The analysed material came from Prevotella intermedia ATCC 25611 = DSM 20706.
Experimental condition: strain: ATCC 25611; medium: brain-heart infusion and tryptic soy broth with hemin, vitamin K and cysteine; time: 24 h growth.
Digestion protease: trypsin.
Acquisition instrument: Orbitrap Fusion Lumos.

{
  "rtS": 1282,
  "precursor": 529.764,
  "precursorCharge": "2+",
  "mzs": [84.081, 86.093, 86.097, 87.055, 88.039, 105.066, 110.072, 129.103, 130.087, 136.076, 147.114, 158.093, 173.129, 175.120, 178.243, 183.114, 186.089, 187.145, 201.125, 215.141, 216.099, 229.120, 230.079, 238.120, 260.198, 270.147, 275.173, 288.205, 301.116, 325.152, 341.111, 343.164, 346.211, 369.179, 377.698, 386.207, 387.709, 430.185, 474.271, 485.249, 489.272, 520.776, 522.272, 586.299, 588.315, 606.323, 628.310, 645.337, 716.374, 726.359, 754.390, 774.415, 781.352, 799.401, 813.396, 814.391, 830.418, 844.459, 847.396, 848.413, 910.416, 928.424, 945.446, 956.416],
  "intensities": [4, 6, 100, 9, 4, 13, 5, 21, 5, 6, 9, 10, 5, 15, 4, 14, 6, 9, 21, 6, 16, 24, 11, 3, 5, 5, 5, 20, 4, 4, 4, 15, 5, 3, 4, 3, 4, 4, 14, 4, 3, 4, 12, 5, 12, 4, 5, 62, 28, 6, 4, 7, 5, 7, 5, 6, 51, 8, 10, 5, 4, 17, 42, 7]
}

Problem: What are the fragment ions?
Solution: y1+ +R (175.12) | y2+ +I (288.21) | y4+ +GE (474.27) | y5+ +N (588.32) | y6+ +G (645.34) | y7+ +A (716.37) | y8+ +N (830.42) | y9+ +D (945.45) | b2+ +ID (229.12) | b3+ +N (343.16) | y1-NH3+ (158.09) | y6-NH3+ (628.31) | y8-NH3+ (813.40) | y9-NH3+ (928.42) | b3-H2O+ (325.15) | a2+ (201.13) | NA internal (186.09) | DN internal (230.08) | DNA internal (301.12) | imm L/I (86.10) | imm N (87.06) | imm D (88.04)

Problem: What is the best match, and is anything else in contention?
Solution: IDNAGNGEIR
Posterior probability: 99%

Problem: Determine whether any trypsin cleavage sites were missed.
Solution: No missed cleavages.